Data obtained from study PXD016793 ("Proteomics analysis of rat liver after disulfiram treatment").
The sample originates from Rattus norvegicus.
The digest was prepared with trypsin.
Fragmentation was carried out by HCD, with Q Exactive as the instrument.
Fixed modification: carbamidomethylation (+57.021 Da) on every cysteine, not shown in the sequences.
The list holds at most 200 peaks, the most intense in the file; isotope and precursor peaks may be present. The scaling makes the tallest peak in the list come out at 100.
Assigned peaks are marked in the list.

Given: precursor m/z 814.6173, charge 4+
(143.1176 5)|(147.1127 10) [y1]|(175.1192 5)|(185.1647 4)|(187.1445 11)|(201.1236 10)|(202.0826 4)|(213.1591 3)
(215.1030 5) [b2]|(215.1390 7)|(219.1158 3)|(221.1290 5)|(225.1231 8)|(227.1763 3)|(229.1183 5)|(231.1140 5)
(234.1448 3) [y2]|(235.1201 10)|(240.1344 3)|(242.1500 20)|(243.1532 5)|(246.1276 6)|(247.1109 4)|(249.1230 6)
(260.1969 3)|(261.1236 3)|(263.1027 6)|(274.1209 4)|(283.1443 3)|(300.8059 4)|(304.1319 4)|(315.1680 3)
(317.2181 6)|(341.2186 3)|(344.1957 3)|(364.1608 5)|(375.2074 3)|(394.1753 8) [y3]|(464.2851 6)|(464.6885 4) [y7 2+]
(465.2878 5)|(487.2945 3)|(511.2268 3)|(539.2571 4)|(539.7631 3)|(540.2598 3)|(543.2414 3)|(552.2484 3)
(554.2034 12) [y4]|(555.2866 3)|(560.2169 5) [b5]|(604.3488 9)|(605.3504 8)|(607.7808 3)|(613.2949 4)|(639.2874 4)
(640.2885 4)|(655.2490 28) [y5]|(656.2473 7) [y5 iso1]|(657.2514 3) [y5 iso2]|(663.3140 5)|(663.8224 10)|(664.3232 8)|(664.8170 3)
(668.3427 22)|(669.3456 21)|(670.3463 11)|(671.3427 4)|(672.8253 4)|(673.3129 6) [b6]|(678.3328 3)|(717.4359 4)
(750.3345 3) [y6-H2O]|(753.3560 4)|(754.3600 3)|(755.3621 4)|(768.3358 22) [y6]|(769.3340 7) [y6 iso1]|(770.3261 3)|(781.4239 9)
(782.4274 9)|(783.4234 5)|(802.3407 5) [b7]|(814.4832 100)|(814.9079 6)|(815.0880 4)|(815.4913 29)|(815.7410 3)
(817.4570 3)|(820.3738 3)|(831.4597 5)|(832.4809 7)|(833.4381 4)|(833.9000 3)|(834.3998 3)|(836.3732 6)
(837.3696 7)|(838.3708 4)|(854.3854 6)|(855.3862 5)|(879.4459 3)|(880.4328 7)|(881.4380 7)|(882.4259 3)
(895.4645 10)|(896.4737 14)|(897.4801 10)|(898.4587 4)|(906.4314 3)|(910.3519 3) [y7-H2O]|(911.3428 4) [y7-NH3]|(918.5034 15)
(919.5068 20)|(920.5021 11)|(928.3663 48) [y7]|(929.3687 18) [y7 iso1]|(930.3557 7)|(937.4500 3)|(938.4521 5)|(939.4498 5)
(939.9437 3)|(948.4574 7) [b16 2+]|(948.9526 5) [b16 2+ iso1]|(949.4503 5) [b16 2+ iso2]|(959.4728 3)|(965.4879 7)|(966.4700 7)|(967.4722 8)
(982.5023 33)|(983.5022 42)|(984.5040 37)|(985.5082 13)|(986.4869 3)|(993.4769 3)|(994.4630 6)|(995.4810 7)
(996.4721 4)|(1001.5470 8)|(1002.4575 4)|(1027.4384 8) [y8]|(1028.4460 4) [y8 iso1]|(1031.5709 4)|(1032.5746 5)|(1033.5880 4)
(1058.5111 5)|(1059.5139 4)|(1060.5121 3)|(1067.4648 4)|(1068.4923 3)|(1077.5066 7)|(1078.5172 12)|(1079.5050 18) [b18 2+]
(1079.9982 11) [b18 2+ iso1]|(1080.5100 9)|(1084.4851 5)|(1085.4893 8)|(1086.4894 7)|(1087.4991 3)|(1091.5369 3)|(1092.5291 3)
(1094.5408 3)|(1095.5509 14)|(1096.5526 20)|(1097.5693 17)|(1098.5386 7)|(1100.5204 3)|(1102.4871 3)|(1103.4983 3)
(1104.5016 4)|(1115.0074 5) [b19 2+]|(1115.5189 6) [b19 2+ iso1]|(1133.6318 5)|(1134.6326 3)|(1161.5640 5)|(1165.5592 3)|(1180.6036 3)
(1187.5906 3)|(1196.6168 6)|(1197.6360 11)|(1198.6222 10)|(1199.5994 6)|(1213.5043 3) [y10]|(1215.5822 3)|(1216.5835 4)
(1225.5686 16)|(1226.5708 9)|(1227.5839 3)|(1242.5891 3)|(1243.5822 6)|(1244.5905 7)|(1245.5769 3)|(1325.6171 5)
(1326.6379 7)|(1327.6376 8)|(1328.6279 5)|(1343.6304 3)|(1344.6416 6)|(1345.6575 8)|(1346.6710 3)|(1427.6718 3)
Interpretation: VDTEDIEKKPESFFTEFDAVCLTCCSK (confidence 0.99)
Calculated mass: 3254.4458 Da | Error: -1.7 ppm | Bond coverage: 15 of 26
Probable second peptide in the scan: LQPHEFQGGTFTISNLGM(+15.99)FGIK [z=3] - 242.1500: b2, 260.1969: y2, 317.2181: y3, 464.2851: y4, 668.3427: y6, 781.4239: y7, 880.4328: b7, 895.4645: y8, 937.4500: b8, 982.5023: y9, 1242.5891: b11, 1343.6304: b12